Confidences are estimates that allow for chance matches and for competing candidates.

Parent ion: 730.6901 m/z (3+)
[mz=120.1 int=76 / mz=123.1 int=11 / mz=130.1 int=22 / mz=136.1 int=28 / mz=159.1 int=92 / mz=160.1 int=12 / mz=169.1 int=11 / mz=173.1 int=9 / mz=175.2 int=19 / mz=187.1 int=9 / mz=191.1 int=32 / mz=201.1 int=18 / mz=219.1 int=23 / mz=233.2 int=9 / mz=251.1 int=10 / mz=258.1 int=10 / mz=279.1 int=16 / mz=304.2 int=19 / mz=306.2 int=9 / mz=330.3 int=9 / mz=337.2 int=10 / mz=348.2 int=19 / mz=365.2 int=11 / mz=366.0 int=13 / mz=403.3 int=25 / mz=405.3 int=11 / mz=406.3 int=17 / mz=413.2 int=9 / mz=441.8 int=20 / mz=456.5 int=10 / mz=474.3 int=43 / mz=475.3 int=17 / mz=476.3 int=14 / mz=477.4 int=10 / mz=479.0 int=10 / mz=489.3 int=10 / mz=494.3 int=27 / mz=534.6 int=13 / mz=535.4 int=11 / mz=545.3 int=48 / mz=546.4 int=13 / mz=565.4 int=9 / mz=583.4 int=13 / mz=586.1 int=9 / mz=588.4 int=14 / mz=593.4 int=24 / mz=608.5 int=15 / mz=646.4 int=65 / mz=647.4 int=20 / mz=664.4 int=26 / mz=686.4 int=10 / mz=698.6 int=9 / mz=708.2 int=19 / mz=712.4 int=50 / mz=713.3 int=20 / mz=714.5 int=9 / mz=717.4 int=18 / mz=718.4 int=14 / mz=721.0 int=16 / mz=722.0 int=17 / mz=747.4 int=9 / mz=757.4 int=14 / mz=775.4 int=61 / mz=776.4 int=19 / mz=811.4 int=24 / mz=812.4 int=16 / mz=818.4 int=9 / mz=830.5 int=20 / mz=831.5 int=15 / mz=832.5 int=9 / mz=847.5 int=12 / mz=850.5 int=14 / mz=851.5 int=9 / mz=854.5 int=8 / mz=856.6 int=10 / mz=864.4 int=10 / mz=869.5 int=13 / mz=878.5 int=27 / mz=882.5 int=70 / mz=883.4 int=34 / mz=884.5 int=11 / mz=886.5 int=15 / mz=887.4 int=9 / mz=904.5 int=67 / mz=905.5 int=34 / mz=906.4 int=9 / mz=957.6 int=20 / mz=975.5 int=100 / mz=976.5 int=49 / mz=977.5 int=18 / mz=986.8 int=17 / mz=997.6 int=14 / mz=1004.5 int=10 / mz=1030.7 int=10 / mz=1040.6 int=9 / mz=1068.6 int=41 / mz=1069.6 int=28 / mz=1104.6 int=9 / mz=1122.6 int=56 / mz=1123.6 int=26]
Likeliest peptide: M[Oxidation]APGPLEVAWFAEETAAVER
Posterior probability: 99%
Alternatives: none close
Formula: C98H148N24O31S; Precursor error: +1.0 ppm; Intensity explained: 60%; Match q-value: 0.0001; Measured neutral mass: 2189.048 Da; Residues the ladder does not order: M1-A2, P3-L6
Fragment ions:
120.1  immonium F
159.1  immonium W
175.2  y1
191.1  a2
201.1  b2-18
219.1  b2
304.2  y2
403.3  y3
474.3  y4
475.3  y4 iso1
545.3  y5
546.4  y5 iso1
565.4  b6-18
583.4  b6
608.5  b11(2+)
646.4  y6
647.4  y6 iso1
712.4  b7
713.3  b7 iso1
757.4  y7-18
775.4  y7
776.4  y7 iso1
811.4  b8
812.4  b8 iso1
854.5  a9
882.5  b9
883.4  b9 iso1
886.5  y8-18
904.5  y8
905.5  y8 iso1
975.5  y9
976.5  y9 iso1
1068.6  b10
1069.6  b10 iso1
1122.6  y10
1123.6  y10 iso1

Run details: The protease here was trypsin. Peptides were fragmented with HCD and the spectra were recorded on Orbitrap Fusion. Low-resolution MS/MS; allow 0.5 m/z on fragment masses.